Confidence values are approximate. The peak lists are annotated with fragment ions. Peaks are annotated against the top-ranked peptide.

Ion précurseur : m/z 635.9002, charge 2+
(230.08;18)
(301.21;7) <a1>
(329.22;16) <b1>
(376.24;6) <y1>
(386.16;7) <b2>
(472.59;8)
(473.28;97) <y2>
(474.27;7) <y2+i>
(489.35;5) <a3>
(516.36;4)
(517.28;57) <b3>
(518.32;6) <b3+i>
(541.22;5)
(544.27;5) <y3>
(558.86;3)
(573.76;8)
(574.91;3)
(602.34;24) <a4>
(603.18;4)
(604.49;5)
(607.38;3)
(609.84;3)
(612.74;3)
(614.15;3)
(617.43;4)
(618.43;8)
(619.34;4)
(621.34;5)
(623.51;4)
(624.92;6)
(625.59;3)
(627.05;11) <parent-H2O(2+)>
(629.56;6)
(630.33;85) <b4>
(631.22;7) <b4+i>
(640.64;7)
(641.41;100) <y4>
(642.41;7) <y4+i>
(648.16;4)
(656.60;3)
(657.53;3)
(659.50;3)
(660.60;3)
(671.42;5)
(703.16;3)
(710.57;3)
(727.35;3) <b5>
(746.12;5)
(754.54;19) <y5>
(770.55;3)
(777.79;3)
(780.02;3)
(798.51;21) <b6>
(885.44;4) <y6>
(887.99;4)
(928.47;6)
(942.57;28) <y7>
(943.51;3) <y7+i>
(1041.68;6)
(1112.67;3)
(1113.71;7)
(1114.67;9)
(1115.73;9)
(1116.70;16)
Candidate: [TMT6plex]-VGMIPAPK[TMT6plex]
Confidence: 0.99
Mods: a TMT 6/10/11-plex tag on the N-terminus and a TMT 6/10/11-plex tag on K8; Elemental formula: C53[13C]8H105N11[15N]2O13S; Intensity explained: 71%; Bonds covered: 7 of 7; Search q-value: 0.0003; Protein: SURP and G-patch domain-containing protein 2 (SUGP2, Q8IX01); Neutral mass: 1269.786 Da

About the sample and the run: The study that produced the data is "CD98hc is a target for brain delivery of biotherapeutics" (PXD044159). The sample under study is from Homo sapiens. Cleaved with trypsin. MS2 spectra: CID, acquired on Orbitrap Fusion. Fragment tolerance: 0.5 m/z.